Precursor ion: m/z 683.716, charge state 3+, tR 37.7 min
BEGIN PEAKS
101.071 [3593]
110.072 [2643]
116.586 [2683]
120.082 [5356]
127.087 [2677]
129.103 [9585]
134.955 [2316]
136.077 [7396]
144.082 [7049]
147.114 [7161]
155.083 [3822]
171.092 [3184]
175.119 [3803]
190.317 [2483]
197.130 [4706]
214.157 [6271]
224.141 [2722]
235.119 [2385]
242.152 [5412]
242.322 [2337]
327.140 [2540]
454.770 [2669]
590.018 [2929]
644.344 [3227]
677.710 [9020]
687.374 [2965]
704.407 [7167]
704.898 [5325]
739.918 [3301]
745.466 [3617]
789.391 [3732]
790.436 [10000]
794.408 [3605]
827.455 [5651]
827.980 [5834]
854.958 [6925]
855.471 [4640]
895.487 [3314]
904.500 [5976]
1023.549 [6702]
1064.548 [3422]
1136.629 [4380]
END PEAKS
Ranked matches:
1. QLVETAASLLDYKLSQAAK: 99%
Elemental formula: C91H153N23O30
Calculated monoisotopic mass: 2048.1154 Da
Explained intensity: 54%
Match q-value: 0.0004
From protein: DNA primase (dnaG, A0A1M6A5H1)
Assigned peaks: y15(2+) 790.436, y1-H2O 129.103, precursor-H2O(3+) 677.710, imm Y 136.077, y13(2+) 704.407, y1 147.114, y16(2+) 854.958, y9 1023.549, a2 214.157, y17(2+) 904.500, b2 242.152, y10 1136.629, y7 745.466, a1 101.071, b9-H2O 895.487, y14(2+) 739.918, b2-H2O 224.141, y8(2+) 454.770

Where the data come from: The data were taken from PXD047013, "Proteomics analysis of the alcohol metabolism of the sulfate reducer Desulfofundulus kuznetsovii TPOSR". Sample source (organism): Desulfofundulus sp. TPOSR. Sample conditions: strain: TPOSR (DSM 110707); genome: GCF_011393055.1; material: cells; treatment: lactate (20 mM) as electron donor; time: mid-exponential phase. Digested with trypsin. Acquired on Orbitrap Exploris 480 with HCD.